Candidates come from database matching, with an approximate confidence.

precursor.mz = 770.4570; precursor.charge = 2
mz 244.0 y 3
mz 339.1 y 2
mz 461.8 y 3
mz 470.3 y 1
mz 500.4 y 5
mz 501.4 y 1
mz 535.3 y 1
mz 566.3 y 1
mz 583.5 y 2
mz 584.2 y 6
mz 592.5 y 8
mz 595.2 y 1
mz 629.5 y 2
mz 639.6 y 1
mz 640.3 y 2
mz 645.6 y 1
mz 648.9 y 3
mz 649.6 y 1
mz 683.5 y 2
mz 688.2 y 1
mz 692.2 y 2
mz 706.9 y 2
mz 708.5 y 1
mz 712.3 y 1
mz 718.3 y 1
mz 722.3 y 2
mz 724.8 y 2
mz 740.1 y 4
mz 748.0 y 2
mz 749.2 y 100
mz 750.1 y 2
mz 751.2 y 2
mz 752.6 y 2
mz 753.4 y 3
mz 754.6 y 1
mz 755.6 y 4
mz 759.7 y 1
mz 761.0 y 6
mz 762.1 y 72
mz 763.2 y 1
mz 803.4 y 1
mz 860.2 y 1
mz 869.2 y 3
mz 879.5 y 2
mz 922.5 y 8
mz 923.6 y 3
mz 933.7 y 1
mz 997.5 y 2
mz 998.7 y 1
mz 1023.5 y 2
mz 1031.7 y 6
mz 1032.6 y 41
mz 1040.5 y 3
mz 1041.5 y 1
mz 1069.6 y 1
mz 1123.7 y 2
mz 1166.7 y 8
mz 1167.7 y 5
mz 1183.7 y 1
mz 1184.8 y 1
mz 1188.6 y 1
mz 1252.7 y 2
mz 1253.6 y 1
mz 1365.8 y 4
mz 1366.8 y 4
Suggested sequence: [+43.0058]-LSLPFPGREVILR
P(correct): 85%
Mods: carbamylation on the N-terminus
Calculated mass: 1538.8933 Da
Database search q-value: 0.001
Species: Acidithiobacillus caldus
Observed mass: 1538.899 Da
Fragment ions:
- b2, 244.0
- y4, 500.4
- y4 M+1, 501.4
- y10++, 592.5
- y11++, 648.9
- b7, 755.6
- y8-NH3, 922.5
- y8-NH3 M+1, 923.6
- b9, 1040.5
- b9 M+1, 1041.5
- y10-NH3, 1166.7
- y10-NH3 M+1, 1167.7
- b11, 1252.7
- b11 M+1, 1253.6

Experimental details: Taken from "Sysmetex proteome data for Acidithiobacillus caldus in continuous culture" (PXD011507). The sample comes from Acidithiobacillus caldus. Sample conditions: strain: DSM 8584; genome: GCF_000175575.2; setting: axenic continuous culture, 38 °C; medium: Mackintosh basal salt medium with 5 mM potassium tetrathionate, pH 2.0. The peptides come from proteins digested with trypsin. Mass spectrometer LTQ Orbitrap Elite, fragmentation CID. The fragment scans are low resolution (about ±0.5 m/z).